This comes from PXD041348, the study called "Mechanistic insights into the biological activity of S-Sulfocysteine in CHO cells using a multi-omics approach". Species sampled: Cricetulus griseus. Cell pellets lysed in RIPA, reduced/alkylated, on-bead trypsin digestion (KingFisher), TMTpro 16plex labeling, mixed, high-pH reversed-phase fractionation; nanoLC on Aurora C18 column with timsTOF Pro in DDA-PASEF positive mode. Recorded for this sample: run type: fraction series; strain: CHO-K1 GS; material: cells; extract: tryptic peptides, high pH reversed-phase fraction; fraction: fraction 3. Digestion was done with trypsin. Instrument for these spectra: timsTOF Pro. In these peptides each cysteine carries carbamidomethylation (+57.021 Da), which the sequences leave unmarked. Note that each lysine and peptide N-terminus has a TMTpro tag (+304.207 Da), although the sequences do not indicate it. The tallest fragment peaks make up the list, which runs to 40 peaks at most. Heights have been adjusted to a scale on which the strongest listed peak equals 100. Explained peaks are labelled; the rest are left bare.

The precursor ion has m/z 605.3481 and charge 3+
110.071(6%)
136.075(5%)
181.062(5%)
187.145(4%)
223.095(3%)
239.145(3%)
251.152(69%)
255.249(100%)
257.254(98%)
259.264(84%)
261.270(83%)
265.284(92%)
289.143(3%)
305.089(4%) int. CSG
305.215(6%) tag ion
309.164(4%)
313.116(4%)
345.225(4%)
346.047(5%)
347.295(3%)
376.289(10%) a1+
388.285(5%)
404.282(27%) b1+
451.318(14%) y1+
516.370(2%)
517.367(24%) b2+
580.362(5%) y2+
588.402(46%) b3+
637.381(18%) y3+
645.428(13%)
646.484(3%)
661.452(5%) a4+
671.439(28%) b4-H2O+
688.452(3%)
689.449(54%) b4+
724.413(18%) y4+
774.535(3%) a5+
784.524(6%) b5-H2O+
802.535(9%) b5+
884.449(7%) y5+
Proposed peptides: {"VIATLQCSGEK": "secure, 99%"}
Modified residues: only the fixed ones
Elemental formula: C66[13C]14H138N16[15N]4O24S
Calculated mass: 1813.0265 Da
Bonds covered: 10 of 10
Residues whose order the peaks leave open: none